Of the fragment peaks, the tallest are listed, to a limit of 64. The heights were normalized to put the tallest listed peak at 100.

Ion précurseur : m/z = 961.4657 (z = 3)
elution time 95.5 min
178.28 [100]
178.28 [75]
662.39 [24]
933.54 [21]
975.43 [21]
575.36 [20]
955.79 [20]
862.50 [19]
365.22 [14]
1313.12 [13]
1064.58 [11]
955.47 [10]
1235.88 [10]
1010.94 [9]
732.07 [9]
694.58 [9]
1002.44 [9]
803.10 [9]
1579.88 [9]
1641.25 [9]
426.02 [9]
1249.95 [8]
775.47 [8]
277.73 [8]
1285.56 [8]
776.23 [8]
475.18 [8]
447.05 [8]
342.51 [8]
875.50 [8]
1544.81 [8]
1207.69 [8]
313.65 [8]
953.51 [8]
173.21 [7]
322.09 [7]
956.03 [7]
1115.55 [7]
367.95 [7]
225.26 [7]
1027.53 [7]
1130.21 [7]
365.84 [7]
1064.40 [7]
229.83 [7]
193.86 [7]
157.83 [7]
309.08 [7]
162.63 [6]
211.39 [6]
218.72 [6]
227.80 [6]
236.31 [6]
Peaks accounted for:
662.39 → y6
933.54 → y9
975.43 → b17++
575.36 → y5
955.79 → prec-NH3+++
862.50 → y8
365.22 → y3
1064.58 → y10
955.47 → prec-H2O+++
1010.94 → b18++
1002.44 → b18-NH3++
775.47 → y7
Best match: LGANWNYSHPSDIFSEMASLSPLFAK
Conf.: 90%
Not ruled out: none
PTMs: none
Chemical formula: C132H192N32O39S
Mass error: +0.3 ppm
Intensity explained: 28%
Cleavages seen: 7 of 25
Protein's organism: Bacillus subtilis
Neutral mass: 2881.375 Da
Order taken from the database: L1-E16, P22-L23, F24-K26

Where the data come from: Taxonomy: Bacillus subtilis subsp. subtilis str. 168. Sample details: strain: 168; material: cells, soluble proteome; treatment: in-cell crosslinking with DSSO; extract: crosslinked peptides enriched by cation exchange and size exclusion chromatography. Digestion protease: trypsin. These spectra were measured on Orbitrap Fusion Lumos.